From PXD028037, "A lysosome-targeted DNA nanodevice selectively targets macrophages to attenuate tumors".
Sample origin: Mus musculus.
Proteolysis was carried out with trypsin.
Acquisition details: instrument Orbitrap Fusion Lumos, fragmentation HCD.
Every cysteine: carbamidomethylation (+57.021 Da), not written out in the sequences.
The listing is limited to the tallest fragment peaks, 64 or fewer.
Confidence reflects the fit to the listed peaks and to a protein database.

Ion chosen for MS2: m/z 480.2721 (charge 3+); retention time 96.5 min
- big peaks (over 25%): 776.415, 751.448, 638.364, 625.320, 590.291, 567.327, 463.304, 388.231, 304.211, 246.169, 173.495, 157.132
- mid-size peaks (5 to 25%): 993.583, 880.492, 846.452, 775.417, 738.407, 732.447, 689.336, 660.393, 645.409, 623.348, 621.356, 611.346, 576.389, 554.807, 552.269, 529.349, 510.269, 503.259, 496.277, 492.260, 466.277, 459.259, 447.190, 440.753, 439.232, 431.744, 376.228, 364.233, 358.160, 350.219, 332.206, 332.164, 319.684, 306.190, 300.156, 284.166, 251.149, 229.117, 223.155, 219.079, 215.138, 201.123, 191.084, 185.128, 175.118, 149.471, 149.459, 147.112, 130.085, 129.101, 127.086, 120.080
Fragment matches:
y1: 175.118
y4: 388.231
y5: 503.259
y6: 590.291
b2: 251.149
b3: 350.219
b4: 463.304
b5: 576.389
b3-H2O: 332.206
b6-H2O: 645.409
b7-H2O: 732.447
a2: 223.155
Leading candidate: HLVLLSSVSDAAAR
Conf.: 99%
Modified residues: none; Calculated monoisotopic mass: 1437.7940 Da; Precursor error: +0.3 ppm; Intensity explained: 18%; Backbone bonds with an ion: 8 of 13; Species: Mus musculus; Order not fixed by the main ion series: H1-L2, S6-V8
Looks chimeric with: M(+15.99)ALDIEIATYRK (3+), giving y1 147.112, b2 219.079, b3 332.164, b4 447.190, y3 466.277, y4 567.327, y5 638.364, y6 751.448, y7 880.492